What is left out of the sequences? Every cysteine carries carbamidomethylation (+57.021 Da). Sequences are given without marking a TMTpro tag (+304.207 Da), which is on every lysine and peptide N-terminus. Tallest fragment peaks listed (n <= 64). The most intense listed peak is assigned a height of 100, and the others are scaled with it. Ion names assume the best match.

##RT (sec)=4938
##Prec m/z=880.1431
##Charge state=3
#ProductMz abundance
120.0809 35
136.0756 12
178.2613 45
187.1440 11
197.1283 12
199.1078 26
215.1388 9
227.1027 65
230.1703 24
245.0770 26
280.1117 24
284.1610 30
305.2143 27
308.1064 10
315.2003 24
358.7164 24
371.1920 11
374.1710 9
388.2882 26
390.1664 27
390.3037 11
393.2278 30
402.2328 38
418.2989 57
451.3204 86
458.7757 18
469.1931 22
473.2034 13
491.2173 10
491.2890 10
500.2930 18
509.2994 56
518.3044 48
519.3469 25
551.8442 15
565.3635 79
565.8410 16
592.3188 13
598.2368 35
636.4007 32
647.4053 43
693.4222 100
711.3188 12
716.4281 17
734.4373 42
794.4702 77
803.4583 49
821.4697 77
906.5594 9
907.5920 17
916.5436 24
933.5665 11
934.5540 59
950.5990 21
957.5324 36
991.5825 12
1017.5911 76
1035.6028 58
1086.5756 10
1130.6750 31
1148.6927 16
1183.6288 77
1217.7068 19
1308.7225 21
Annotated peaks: imm(F) (120.0809), imm(Y) (136.0756), int(LT-CO) (187.1440), int(LT-H2O) (197.1283), int(PE-CO) (199.1078), int(LT) (215.1388), int(PE) (227.1027), int(CF-CO) (280.1117), tag ion (305.2143), int(CF) (308.1064), int(FPE) (374.1710), int(PEY) (390.1664), a1 (390.3037), b1 (418.2989), y1 (451.3204), int(PEYT) (491.2173), b2 (519.3469), y2 (565.3635), y8²⁺ (592.3188), y3 (636.4007), b3 (647.4053), y4 (693.4222), b4-H2O (716.4281), b4 (734.4373), y5 (794.4702), b5-H2O (803.4583), b5 (821.4697), a6 (906.5594), b6-H2O (916.5436), b6 (934.5540), y6 (957.5324), b7-H2O (1017.5911), b7 (1035.6028), y7 (1086.5756), b8-H2O (1130.6750), b8 (1148.6927), y8 (1183.6288), b9 (1308.7225)
Leading candidate: ITQSSLTICFPEYTGANK - very high, 99%
PTMs: only the fixed ones
Molecular formula: C105[13C]14H190N24[15N]4O36S
Theoretical neutral mass: 2637.3969 Da
Explained intensity: 69%
Cleavages seen: 17 of 17
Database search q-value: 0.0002
Protein: Guanine nucleotide-binding protein G(i) subunit alpha-2 (Gnai2, P08752)
Precursor neutral mass: 2637.407 Da
Stretches of unproven order: none

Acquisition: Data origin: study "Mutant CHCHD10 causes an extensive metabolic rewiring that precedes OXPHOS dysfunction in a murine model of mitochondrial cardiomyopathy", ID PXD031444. Organism: Mus musculus. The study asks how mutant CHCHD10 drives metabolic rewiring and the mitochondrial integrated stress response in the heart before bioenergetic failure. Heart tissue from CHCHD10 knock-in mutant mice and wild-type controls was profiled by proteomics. The digest was prepared with trypsin. Note that the data were acquired on Orbitrap Fusion Lumos with HCD fragmentation.